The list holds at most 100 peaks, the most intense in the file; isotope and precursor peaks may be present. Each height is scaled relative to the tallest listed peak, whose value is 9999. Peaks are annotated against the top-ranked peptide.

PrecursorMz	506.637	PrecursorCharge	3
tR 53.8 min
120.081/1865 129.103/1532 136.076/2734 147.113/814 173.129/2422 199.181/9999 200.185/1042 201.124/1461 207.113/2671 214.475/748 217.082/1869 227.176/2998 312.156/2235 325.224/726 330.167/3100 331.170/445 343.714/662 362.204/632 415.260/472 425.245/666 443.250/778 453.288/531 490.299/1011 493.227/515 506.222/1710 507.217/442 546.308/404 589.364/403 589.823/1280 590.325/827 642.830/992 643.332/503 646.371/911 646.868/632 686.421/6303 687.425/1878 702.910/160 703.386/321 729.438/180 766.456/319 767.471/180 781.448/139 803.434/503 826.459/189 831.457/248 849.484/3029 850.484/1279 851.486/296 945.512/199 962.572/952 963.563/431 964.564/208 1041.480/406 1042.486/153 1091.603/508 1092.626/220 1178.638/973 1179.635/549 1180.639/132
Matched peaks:
ion	m/z
y1	147.113
y3	362.204
y4	490.299
y5	589.364
y6	686.421
y6++	343.714
y7	849.484
y7++	425.245
y8	962.572
y9	1091.603
y9++	546.308
y10	1178.638
y10++	589.823
y11++	646.371
y12++	702.910
b2	227.176
y1-H2O	129.103
a2	199.181
int IS-CO	173.129
int IS	201.124
int SE	217.082
int ISE-H2O	312.156
int PVK	325.224
int ISE	330.167
int IISE	443.250
int SEIY	493.227
imm Y	136.076
a2 iso1	200.185
int ISE iso1	331.170
y10++ iso1	590.325
y11++ iso1	646.868
y6 iso1	687.425
y7 iso1	850.484
y7 iso2	851.486
y10 iso1	1179.635
y10 iso2	1180.639
ID: LIISEIYPVKQSK (very strong, 99%)
Modified residues: none; Formula: C71H120N16O20; Monoisotopic mass: 1516.8865 Da; Bonds covered: 11 of 12; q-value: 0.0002; Source protein: Receptor for activated c kinase (PF3D7_0826700, Q8IBA0); Position in protein: 274-286; Species: Plasmodium falciparum; Neutral mass: 1516.889 Da

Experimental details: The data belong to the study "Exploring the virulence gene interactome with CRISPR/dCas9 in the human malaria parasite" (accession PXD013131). The sample originates from Plasmodium falciparum 3D7. Sample details: strain: 3D7. Proteins were proteolysed with trypsin. Mass spectrometer Q Exactive HF-X, fragmentation HCD.